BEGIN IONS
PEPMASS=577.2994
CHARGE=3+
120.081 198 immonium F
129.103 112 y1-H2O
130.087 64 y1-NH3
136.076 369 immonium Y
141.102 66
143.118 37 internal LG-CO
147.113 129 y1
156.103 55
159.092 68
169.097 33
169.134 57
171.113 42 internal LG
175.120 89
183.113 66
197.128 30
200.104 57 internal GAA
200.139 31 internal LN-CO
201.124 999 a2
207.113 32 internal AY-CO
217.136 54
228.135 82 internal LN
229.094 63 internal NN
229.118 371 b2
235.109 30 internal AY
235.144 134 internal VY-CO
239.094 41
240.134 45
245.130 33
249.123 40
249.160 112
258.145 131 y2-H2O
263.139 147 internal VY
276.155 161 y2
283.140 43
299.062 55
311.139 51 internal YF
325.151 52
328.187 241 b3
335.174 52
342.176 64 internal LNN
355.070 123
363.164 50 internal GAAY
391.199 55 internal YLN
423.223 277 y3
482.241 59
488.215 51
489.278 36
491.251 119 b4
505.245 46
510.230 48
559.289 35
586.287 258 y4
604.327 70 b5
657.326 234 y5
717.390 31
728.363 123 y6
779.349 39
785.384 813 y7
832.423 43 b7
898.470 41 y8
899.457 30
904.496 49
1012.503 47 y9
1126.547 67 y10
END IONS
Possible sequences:
* DIVYLNNLGAAYFEK: 0.99
Modified residues: none
Chemical formula: C81H120N18O24
Theoretical neutral mass: 1728.8723 Da
Matched intensity: 79%
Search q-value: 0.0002
Protein: STI1 domain-containing protein (SMACR_01394, A0A8S8ZUE7)
Position in protein: 282-296
Species: Sordaria macrospora
Observed mass: 1728.876 Da

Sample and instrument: The sample was sourced from Sordaria macrospora. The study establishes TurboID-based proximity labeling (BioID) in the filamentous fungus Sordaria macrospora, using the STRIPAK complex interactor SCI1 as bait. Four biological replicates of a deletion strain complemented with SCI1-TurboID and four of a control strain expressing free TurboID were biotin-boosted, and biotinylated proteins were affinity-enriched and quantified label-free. Sample details: material: mycelium; medium: Sordaria Westergaard's medium with 50 nM biotin and 40 mg/L arginine; time: 4 days growth; treatment: biotin boost 10 µM, 30 min; extract: biotin affinity purification (Strep-Tactin). Digestion protease: trypsin. What were the spectra measured on? Q Exactive HF. Where isotope peaks gave a fragment's charge, it was converted to its singly charged m/z.